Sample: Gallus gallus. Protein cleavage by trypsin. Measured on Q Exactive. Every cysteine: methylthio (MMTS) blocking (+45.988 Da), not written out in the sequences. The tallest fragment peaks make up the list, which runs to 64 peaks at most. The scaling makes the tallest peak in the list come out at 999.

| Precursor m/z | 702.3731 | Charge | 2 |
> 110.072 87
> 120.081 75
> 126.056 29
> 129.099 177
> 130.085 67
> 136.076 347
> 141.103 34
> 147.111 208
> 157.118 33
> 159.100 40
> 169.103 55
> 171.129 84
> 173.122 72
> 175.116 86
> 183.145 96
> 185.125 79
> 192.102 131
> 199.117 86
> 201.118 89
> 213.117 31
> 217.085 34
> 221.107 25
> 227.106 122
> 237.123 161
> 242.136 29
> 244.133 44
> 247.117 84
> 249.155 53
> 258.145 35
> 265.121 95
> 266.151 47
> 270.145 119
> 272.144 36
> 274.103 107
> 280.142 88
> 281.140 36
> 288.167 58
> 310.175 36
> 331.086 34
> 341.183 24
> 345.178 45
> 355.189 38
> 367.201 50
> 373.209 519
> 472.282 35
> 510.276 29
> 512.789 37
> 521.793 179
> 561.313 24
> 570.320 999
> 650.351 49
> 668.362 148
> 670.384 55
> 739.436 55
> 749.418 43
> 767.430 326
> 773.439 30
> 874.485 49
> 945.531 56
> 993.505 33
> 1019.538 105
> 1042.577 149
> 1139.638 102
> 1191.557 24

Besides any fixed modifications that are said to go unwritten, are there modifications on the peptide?
Nope.

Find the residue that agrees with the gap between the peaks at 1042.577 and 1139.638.
A difference of 97.061 is observed; it matches proline (P), residue mass 97.053.

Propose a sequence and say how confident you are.
1) YTPPATSTLVPEK (confident, 99%)

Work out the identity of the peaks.
147.111 -> y1 | 373.209 -> y3 | 472.282 -> y4 | 773.439 -> y7 | 874.485 -> y8 | 945.531 -> y9 | 1042.577 -> y10 | 521.793 -> y10++ | 1139.638 -> y11 | 570.320 -> y11++ | 265.121 -> b2 | 130.085 -> y1-NH3 | 258.145 -> y2-H2O | 512.789 -> y10-H2O++ | 561.313 -> y11-H2O++ | 237.123 -> a2 | 266.151 -> internal PPA | 270.145 -> internal PAT | 367.201 -> internal TPPA | 136.076 -> immonium Y